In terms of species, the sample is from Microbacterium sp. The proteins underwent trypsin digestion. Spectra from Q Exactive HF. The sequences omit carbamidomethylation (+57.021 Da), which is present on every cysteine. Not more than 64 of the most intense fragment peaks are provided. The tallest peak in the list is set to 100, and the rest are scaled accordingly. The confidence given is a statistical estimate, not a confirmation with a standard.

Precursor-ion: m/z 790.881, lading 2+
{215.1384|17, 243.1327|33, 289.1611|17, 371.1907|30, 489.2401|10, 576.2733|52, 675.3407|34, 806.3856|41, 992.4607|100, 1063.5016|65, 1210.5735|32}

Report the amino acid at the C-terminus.
R, that is, arginine.

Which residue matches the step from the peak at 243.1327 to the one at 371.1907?
The spacing comes out at 128.0580. That corresponds to glutamine (Q), residue mass 128.0586.

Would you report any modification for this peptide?
No, there is none to report.

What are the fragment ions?
* 992.46 = y8+
* 1063.50 = y9+
* 576.27 = y5+
* 806.39 = y7+
* 675.34 = y6+
* 243.13 = b2+
* 1210.57 = y10+
* 371.19 = b3+
* 215.14 = a2+
* 289.16 = y2+
* 489.24 = y4+

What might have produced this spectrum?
{"LEQFAWMVSAENR": "99%"}

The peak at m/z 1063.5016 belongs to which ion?
The ion y9+ gives the peak at m/z 1063.5016; it corresponds to the last 9 residues (AWMVSAENR), charge 1+.